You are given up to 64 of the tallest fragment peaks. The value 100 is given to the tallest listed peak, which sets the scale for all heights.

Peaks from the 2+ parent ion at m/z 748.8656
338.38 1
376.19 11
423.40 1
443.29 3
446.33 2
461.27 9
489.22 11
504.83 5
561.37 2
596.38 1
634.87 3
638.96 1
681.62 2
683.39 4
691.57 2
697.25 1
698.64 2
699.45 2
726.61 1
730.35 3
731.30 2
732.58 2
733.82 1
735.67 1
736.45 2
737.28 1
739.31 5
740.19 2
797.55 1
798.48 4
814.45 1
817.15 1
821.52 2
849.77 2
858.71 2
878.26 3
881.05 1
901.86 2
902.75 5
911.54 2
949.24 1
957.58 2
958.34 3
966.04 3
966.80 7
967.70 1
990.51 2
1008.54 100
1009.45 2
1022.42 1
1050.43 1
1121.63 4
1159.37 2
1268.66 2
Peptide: LDFLPLDSEEYR
Est. probability: 99%
Competing matches: none found
Monoisotopic mass: 1495.7195 Da
Protein match: Uncharacterized protein (GAN75_10100, A0A7J5JZD3)
Taxon: Bacteroides thetaiotaomicron
Observed mass: 1495.717 Da
Fragment ions: 376.19 [b3] | 461.27 [a4] | 489.22 [b4] | 504.83 [y8^2] | 561.37 [y9^2] | 634.87 [y10^2] | 683.39 [y5] | 699.45 [b6] | 798.48 [y6] | 911.54 [y7] | 990.51 [y8-H2O] | 1008.54 [y8] | 1009.45 [y8+i] | 1121.63 [y9]

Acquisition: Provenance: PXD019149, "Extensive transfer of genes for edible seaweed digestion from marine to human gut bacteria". The sample is from Bacteroides thetaiotaomicron. Sample details: strain: 3731. The sample was digested using trypsin. The fragmentation method was CID, and the measurements were made on LTQ Orbitrap Classic. MS2 resolution: low (0.5 m/z tolerance).